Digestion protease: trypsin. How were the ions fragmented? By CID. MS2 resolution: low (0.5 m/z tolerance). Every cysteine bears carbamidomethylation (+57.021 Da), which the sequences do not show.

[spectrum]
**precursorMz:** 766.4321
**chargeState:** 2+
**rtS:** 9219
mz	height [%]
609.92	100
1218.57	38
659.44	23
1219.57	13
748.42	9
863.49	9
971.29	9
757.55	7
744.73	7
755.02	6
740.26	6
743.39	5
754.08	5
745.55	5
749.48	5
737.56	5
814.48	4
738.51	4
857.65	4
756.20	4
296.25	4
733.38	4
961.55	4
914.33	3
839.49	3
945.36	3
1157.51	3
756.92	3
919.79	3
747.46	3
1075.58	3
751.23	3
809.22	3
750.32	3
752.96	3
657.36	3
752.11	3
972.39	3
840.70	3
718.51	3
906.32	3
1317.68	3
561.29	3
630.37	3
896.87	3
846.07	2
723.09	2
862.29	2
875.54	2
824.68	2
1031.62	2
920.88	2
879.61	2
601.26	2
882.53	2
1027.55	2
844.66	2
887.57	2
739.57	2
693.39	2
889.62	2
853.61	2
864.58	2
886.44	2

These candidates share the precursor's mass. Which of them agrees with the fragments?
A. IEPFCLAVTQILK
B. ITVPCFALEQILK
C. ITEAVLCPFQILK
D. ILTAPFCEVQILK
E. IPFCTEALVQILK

Chosen: B (ITVPCFALEQILK).

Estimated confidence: 99%
Peak assignments: y5 630.37, y6 743.39, y7 814.48, y8 961.55, y10 1218.57, y10^2+ 609.92, y11 1317.68, y11^2+ 659.44, b6 718.51, b9 1031.62, b3-18 296.25, y10 isotope 1219.57